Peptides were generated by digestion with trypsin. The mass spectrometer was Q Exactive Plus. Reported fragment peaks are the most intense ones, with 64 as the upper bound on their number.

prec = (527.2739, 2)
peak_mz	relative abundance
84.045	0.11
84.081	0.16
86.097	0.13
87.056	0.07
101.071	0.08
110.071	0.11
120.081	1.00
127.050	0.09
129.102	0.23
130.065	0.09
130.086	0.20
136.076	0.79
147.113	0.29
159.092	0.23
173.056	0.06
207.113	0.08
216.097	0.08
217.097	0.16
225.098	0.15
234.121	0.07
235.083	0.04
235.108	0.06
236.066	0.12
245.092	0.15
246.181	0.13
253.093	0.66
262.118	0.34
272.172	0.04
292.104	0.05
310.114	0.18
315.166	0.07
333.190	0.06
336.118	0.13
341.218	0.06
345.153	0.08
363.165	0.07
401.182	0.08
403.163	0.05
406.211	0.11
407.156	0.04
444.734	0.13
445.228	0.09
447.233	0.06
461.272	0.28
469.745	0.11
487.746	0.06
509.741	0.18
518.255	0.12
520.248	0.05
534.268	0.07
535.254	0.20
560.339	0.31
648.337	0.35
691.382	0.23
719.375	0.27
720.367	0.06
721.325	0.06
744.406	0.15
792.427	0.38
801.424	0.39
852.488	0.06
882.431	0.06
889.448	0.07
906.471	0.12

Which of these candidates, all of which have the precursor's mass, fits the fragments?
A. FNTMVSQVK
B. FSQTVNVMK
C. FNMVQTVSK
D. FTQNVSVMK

Answer A: FNTMVSQVK.

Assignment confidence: firm, 99%
Matched peaks: imm. Q-NH3 (84.05), imm. K-NH3 (84.08), imm. N (87.06), imm. Q (101.07), imm. F (120.08), y1-H2O (129.10), y1-NH3 (130.09), y1 (147.11), a2 (234.12), b2-NH3 (245.09), y2 (246.18), b2 (262.12), internal VSQ (315.17), b3-H2O (345.15), b3 (363.17), y8-H2O++ (444.73), y8-NH3++ (445.23), y4 (461.27), y5 (560.34), y6 (691.38), y7 (792.43), y8-NH3 (889.45), y8 (906.47)
Apparently also in the isolation window: DHGPLSNWK, 2+, precursor 527.26. Ions: b2 (253.09), b3 (310.11), y2 (333.19), y3 (447.23), b5 (520.25), y4 (534.27), b7 (721.33), y6 (744.41), y7 (801.42)